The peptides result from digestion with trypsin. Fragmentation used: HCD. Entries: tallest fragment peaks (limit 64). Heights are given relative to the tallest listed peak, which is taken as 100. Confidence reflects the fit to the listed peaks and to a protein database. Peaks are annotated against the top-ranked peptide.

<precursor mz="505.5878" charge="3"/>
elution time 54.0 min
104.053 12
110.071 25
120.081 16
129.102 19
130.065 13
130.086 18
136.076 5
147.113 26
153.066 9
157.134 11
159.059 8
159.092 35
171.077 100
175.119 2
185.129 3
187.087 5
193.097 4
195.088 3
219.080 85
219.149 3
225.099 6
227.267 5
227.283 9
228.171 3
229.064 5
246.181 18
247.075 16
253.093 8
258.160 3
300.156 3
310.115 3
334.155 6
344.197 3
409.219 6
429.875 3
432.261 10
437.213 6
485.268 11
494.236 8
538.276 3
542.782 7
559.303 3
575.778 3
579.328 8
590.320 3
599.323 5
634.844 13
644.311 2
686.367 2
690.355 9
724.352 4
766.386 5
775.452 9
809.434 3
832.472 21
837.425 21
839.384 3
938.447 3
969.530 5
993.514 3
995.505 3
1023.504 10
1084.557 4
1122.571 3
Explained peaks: 104.053 (imm(M)), 110.071 (imm(H)), 120.081 (imm(F)), 129.102 (y1-H2O), 130.086 (y1-NH3), 147.113 (y1), 157.134 (int AL-CO), 159.092 (imm(W)), 185.129 (int AL), 195.088 (int HG), 219.080 (a2), 225.099 (int DH-CO), 228.171 (y2-H2O), 229.064 (b2-H2O), 246.181 (y2), 247.075 (b2), 253.093 (int DH), 300.156 (int ALD), 310.115 (int DHG), 334.155 (int FW), 344.197 (int PVF), 432.261 (y3), 437.213 (int ALDH), 485.268 (y8^2+), 542.782 (y9^2+), 579.328 (y4), 590.320 (y10-H2O^2+), 599.323 (y10^2+), 634.844 (y11^2+), 775.452 (y6), 832.472 (y7), 969.530 (y8), 1084.557 (y9)
Possible peptides:
* DMALDHGPVFWVK - 0.99
Mods: none | Calculated mass: 1513.7388 Da | Precursor error: +1.8 ppm | Matched intensity: 62% | Bonds covered: 10 of 12 | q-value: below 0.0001